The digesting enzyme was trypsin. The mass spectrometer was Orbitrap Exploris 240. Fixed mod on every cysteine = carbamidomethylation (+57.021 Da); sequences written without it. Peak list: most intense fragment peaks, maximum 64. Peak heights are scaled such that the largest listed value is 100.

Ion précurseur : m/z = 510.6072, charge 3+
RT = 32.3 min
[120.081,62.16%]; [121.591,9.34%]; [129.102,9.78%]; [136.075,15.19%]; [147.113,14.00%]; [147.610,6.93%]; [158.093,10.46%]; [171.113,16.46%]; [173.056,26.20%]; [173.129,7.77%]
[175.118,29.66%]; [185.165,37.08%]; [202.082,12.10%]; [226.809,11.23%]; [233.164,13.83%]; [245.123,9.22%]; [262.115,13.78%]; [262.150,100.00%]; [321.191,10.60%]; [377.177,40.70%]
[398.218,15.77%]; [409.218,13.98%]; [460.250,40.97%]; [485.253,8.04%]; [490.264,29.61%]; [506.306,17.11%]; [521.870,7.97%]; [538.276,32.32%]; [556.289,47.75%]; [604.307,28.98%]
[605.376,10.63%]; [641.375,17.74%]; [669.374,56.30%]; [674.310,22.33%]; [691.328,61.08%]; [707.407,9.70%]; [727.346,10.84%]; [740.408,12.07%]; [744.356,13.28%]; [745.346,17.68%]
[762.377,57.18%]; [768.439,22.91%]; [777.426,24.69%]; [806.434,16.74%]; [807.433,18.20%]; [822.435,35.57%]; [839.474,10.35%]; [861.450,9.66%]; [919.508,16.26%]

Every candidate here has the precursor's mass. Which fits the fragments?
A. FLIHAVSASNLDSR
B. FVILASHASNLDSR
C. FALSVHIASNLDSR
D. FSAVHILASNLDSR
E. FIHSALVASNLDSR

The answer is E, FIHSALVASNLDSR. How many b and y ions does each candidate match? 9 for A, 9 for B, 10 for C, 9 for D and 14 for E.

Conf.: confident, 99%
Identified fragments: imm(F) at 120.081, y1-NH3 at 158.093, VA internal at 171.113, y1 at 175.118, SN internal at 202.082, a2 at 233.164, y2-NH3 at 245.123, y2 at 262.150, y3 at 377.177, b3 at 398.218, IHSA internal at 409.218, b4 at 485.253, y4 at 490.264, b5-H2O at 538.276, b5 at 556.289, y5 at 604.307, a6 at 641.375, b6 at 669.374, y6-NH3 at 674.310, y6 at 691.328, y7-H2O at 744.356, y7-NH3 at 745.346, y7 at 762.377, b7 at 768.439, b8 at 839.474, y8 at 861.450